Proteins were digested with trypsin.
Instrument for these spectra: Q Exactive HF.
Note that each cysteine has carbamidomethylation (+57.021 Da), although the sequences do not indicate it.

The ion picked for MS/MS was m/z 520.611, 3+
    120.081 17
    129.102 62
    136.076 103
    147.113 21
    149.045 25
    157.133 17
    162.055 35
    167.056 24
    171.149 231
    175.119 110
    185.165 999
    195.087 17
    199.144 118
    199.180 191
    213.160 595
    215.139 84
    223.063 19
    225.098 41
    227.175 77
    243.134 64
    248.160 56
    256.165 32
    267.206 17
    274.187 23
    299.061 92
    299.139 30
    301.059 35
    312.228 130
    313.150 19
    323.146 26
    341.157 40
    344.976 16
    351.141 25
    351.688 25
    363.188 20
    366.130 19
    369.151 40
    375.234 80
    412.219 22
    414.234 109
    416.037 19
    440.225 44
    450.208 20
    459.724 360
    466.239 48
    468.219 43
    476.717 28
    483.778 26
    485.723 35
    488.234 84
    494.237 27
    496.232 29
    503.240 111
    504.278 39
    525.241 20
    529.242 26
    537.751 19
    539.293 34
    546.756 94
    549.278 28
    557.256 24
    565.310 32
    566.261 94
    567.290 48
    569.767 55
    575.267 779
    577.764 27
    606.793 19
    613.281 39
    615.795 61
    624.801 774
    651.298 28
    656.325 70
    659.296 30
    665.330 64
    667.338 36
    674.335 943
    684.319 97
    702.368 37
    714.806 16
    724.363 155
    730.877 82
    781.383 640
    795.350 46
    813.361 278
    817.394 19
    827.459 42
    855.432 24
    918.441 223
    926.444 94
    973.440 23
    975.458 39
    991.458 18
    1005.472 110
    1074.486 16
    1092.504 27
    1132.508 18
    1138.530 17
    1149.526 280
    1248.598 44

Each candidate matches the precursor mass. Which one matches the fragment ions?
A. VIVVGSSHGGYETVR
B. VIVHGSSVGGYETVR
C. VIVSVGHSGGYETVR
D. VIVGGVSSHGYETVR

VIVVGSSHGGYETVR (A). Series b and y, matched ions: 21 for A, 13 for B, 15 for C and 12 for D.

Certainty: very high, 99%
Matched peaks:
185.165 a2
674.335 y13^2
575.267 y11^2
624.801 y12^2
781.383 y7
213.160 b2
459.724 y8^2
1149.526 y11
171.149 VV-CO internal
918.441 y8
724.363 y6
312.228 b3
199.144 VV internal
503.240 y9^2
175.119 y1
1005.472 y9
136.076 Imm-Y
546.756 y10^2
566.261 y11-H2O^2
730.877 y14^2
375.234 y3
665.330 y13-H2O^2
615.795 y12-H2O^2
1248.598 y12
225.098 SH internal
369.151 GSSH internal
504.278 y4
667.338 y5
256.165 VVG internal
1092.504 y10
494.237 y9-H2O^2
274.187 y2
537.751 y10-H2O^2
1132.508 y11-NH3
195.087 HG internal
1074.486 y10-H2O